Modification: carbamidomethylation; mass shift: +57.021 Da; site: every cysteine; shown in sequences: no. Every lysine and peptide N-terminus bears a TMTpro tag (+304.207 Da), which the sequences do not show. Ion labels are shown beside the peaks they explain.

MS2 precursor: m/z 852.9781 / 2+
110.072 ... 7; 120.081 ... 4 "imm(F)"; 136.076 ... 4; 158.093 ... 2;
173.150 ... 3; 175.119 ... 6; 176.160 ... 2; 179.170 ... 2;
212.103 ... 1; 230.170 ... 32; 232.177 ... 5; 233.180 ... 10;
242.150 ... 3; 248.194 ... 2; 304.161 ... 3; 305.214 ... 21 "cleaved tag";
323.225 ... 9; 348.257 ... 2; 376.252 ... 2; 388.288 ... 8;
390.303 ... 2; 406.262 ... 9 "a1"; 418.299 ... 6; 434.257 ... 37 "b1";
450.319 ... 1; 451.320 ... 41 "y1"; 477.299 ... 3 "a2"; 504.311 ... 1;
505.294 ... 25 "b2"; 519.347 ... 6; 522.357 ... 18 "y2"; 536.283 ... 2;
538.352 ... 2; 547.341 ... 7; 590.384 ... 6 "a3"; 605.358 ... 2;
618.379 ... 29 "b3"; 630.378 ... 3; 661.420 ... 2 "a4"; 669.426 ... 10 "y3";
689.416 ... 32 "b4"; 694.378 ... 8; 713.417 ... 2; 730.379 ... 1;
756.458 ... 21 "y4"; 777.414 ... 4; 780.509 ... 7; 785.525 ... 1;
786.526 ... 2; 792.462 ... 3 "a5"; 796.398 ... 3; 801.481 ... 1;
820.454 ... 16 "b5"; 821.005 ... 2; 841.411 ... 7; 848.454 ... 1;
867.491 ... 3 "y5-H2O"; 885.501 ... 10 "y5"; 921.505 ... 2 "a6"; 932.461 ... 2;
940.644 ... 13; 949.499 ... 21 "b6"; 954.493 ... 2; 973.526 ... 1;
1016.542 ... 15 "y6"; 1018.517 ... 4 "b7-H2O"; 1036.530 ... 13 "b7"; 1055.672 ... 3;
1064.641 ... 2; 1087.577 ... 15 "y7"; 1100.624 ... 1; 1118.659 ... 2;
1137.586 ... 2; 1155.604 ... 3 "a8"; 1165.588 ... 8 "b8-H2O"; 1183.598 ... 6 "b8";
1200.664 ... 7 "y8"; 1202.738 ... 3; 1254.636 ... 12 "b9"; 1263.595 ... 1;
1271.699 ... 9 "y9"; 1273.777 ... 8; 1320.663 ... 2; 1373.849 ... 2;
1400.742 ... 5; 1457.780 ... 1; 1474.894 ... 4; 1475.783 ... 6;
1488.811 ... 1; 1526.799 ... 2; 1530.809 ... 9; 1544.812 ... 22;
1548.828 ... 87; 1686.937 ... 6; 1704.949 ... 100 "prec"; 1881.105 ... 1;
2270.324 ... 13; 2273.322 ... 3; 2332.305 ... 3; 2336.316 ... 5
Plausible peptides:
1. EALAMESFAK (99%)
Elemental formula: C64[13C]14H127N13[15N]4O22S
Error: +0.2 ppm
Share of listed intensity explained: 57%
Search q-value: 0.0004
Protein match: T-complex protein 1 subunit beta (CCT2, A0A9F2MXC5)
Protein positions: 432-441

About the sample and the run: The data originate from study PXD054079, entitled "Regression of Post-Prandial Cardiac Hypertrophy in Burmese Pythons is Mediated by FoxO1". The analysed material came from Python bivittatus. Experimental condition: material: heart ventricle tissue; mixed: pooled feeding timepoints (TMT multiplex). Cleaved with trypsin. Spectra were acquired on Q Exactive HF-X. Fragments with a clear isotope pattern were recalculated as singly charged ions.